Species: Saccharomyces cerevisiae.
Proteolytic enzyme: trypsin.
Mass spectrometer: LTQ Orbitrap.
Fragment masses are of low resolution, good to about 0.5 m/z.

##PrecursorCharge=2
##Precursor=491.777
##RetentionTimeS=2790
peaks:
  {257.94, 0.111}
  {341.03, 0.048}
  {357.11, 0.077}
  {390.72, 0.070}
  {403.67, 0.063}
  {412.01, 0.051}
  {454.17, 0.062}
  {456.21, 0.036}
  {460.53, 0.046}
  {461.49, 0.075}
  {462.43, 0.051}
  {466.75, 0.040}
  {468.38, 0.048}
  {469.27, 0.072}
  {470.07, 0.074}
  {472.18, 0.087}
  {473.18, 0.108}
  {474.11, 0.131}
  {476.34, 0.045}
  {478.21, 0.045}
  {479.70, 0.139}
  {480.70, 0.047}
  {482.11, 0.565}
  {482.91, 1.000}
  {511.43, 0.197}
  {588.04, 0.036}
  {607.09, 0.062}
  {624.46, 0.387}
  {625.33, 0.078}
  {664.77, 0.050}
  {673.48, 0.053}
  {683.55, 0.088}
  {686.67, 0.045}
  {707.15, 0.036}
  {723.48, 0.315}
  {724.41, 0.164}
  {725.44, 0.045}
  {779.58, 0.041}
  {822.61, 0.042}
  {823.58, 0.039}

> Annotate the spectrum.
482.91 -> precursor-H2O++ | 624.46 -> y5 | 723.48 -> y6 | 511.43 -> y4 or b6-H2O | 724.41 -> y6 isotope | 472.18 -> b5 | 625.33 -> y5 isotope

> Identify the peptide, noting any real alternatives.
1. TGTVIGC[+57.0215]LR[+6.0201] | 98%